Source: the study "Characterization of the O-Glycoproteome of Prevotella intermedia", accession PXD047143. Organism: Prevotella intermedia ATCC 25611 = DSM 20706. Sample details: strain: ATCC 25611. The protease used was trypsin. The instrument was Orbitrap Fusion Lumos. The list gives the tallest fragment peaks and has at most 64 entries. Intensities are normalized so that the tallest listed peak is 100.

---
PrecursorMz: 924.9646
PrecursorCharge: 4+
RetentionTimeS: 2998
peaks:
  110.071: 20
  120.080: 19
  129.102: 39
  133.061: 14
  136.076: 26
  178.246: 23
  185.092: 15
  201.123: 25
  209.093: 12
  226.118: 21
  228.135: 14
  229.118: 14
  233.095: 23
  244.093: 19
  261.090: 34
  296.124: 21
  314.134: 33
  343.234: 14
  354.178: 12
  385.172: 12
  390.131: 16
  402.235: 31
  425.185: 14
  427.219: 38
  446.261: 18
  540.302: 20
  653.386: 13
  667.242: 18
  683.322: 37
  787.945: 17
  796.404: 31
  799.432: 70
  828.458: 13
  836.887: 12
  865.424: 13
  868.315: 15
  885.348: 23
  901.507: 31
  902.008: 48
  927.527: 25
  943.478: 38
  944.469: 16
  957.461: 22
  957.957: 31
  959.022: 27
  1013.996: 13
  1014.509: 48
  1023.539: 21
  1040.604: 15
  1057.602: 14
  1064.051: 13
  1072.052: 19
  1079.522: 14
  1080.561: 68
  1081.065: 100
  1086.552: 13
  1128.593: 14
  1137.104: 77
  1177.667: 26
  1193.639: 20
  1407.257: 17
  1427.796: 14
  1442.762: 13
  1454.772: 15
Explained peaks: y(4) (446.26) | y(7) (799.43) | y(8) (927.53) | y(9) (1040.60) | y(10) (1177.67) | y(12) (1427.80) | y(13)^2 (787.95) | y(16)^2 (901.51) | y(17)^2 (959.02) | y(18)^2 (1023.54) | y(19)^2 (1080.56) | y(20)^2 (1137.10) | y(21)^2 (1193.64) | b(2) (261.09) | b(3) (390.13) | b(5) (667.24) | b(7) (885.35) | y(1)-18 (129.10) | y(19)-17^2 (1072.05) | y(20)-17^2 (1128.59) | b(7)-17 (868.32) | a(2) (233.10) | int PS (185.09) | int PQ (226.12) | int IN (228.14) | int EN (244.09) | int PSE-18 (296.12) | int PSE (314.13) | int PQQ (354.18) | int APSE (385.17) | int NYF (425.19) | int PSEL (427.22) | int PSELI (540.30) | int PSELII (653.39) | imm H (110.07) | imm F (120.08) | imm Y (136.08) | y(16)^2 isotope (902.01) | y(19)^2 isotope (1081.07)
Peptide matches:
1. MEENYFAPSELIINEDGGIFHLHLKPQQLADK (confidence 0.99)
Modifications: none; Molecular formula: C167H254N42O51S; Calculated mass: 3695.8294 Da; Intensity explained: 68%; Backbone bonds with an ion: 17 of 31; Precursor neutral mass: 3695.829 Da; Order not fixed by the main ion series: M1-E2, N4-Y5, F6-A7, P8-L11, G17-I19, H21-L22, P26-Q28, L29-K32